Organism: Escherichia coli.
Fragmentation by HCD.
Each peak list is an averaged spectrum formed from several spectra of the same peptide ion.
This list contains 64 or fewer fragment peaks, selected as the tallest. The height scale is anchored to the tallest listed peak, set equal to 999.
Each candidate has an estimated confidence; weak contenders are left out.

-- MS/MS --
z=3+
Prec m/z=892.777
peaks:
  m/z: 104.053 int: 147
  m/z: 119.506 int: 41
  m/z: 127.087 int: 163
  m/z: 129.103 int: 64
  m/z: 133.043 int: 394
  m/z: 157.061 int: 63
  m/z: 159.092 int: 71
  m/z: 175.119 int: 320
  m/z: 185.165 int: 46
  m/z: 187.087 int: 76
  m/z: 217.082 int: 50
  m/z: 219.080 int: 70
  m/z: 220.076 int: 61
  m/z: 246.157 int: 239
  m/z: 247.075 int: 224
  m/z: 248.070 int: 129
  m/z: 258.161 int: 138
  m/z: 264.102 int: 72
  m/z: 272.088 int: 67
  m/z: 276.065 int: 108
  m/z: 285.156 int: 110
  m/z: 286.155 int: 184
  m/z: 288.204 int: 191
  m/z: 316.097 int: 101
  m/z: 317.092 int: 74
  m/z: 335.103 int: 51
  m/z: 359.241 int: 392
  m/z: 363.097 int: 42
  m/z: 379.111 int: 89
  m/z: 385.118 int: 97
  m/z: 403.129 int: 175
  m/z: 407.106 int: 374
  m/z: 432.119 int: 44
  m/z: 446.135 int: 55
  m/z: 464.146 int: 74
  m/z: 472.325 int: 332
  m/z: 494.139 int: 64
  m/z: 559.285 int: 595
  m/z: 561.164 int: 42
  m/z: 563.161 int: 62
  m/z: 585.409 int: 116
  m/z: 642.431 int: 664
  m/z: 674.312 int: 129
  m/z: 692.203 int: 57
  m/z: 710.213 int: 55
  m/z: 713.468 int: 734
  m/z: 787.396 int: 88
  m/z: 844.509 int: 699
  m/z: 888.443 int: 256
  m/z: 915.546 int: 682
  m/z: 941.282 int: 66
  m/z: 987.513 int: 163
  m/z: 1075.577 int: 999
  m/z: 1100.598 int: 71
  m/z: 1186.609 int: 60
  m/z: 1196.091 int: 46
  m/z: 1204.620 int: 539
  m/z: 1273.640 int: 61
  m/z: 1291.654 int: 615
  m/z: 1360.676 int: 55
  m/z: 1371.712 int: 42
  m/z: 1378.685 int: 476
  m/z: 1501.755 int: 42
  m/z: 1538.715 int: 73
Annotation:
m/z 175.119: y1+
m/z 246.157: y2+
m/z 559.285: y5+
m/z 674.312: y6+
m/z 787.396: y7+
m/z 888.443: y8+
m/z 987.513: y9+
m/z 1100.598: y10+
m/z 1371.712: y13+
m/z 1196.091: y22++
m/z 286.155: b2+
m/z 258.161: a2+
m/z 159.092: Imm-W
Ranked matches: {"VWADNTDFVKEGDVLVTLDPTDAR": "probable, 90%"}
Elemental formula: C118H182N30O41
Bond coverage: 10 of 23
From protein: Multidrug export protein EmrA (emrA, P27303)
Organism: Escherichia coli